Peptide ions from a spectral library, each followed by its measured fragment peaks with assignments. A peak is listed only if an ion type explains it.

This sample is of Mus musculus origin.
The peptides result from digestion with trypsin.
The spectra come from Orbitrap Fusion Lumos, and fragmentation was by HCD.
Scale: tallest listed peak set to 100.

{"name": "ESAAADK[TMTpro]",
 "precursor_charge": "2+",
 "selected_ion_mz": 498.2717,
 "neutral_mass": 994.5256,
 "ions": {"102.0550": [10.7, "a1"], "115.0866": [12.1, "AA-CO internal"], "143.0816": [17.8, "AA internal"], "159.0761": [7.2, "SA internal"], "187.0712": [5.3, "AD internal"], "189.0871": [8.1, "a2"], "199.0713": [24.9, "b2-H2O"], "212.1031": [4.3, "SAA-H2O internal"], "217.0820": [8.4, "b2"], "230.1133": [8.2, "SAA internal"], "258.1089": [3.7, "AAD internal"], "270.1086": [49.4, "b3-H2O"], "288.1192": [20.9, "b3"], "305.2142": [13.8, "cleaved tag"], "331.1613": [2.9, "a4"], "341.1458": [22.9, "b4-H2O"], "359.1562": [4.9, "b4"], "451.3201": [74.6, "y1"], "548.3372": [3.4, "y2-H2O"], "566.3468": [100.0, "y2"], "637.3845": [83.2, "y3"], "708.4229": [30.2, "y4"], "779.4587": [6.4, "y5"]}}
Probability: 0.98

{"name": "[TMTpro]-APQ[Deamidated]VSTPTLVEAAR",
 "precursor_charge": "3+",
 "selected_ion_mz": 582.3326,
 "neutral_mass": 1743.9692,
 "ions": {"143.0814": [2.6, "AA internal"], "158.0924": [2.5, "y1-NH3"], "171.1128": [9.1, "TP-CO internal"], "175.1190": [11.3, "y1"], "181.0973": [7.6, "TP-H2O internal"], "199.1080": [10.3, "TP internal"], "227.1031": [6.1, "PQ[Deamidated] internal"], "246.1554": [2.3, "y2"], "294.1815": [4.6, "PTL-H2O internal"], "300.1536": [2.2, "TPT internal"], "305.2147": [6.6, "cleaved tag"], "312.1920": [4.3, "PTL internal"], "317.1936": [11.3, "y3"], "348.2561": [6.1, "a1"], "376.2516": [80.9, "b1"], "411.2606": [2.9, "PTLV internal"], "413.2401": [2.9, "TPTL internal"], "428.7481": [13.2, "y8(2+)"], "446.2364": [17.3, "y4"], "470.2668": [2.8, "y9-H2O(2+)"], "473.3056": [2.5, "b2"], "545.3049": [25.6, "y5"], "574.3523": [7.5, "a3"], "602.3475": [93.6, "b3"], "658.3896": [26.1, "y6"], "673.4202": [6.1, "a4"], "701.4160": [25.6, "b4"], "759.4373": [30.2, "y7"], "770.4371": [26.2, "b5-H2O"], "788.4493": [11.6, "b5"], "838.4776": [9.2, "y8-H2O"], "856.4893": [100.0, "y8"], "861.4978": [2.3, "a6"], "871.4863": [6.0, "b6-H2O"], "889.4963": [6.5, "b6"], "957.5348": [6.0, "y9"], "1044.5691": [11.7, "y10"]}}
Probability: 0.99

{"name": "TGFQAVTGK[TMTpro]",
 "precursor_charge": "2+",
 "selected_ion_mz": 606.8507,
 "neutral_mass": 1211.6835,
 "ions": {"101.0710": [6.8, "immonium Q"], "120.0808": [34.5, "immonium F"], "159.0763": [4.6, "b2"], "177.1022": [4.1, "GF-CO internal"], "200.1031": [7.3, "QA internal"], "205.0972": [5.1, "GF internal"], "276.1346": [17.1, "FQ internal"], "288.1344": [2.9, "b3-H2O"], "299.1714": [4.5, "QAV internal"], "305.2149": [8.5, "cleaved tag"], "306.1452": [10.9, "b3"], "333.1560": [6.5, "GFQ internal"], "347.1713": [5.7, "FQA internal"], "404.1927": [4.5, "GFQA internal"], "416.1909": [3.3, "b4-H2O"], "434.2038": [7.4, "b4"], "445.2751": [3.7, "y6-H2O(2+)"], "451.3203": [19.8, "y1"], "477.2466": [4.5, "a5"], "487.2300": [6.6, "b5-H2O"], "488.2139": [3.4, "b5-NH3"], "505.2412": [13.2, "b5"], "508.3424": [50.2, "y2"], "609.3897": [100.0, "y3"], "708.4585": [45.0, "y4"], "779.4958": [30.3, "y5"], "890.5298": [4.2, "y6-NH3"]}}
Probability: 0.99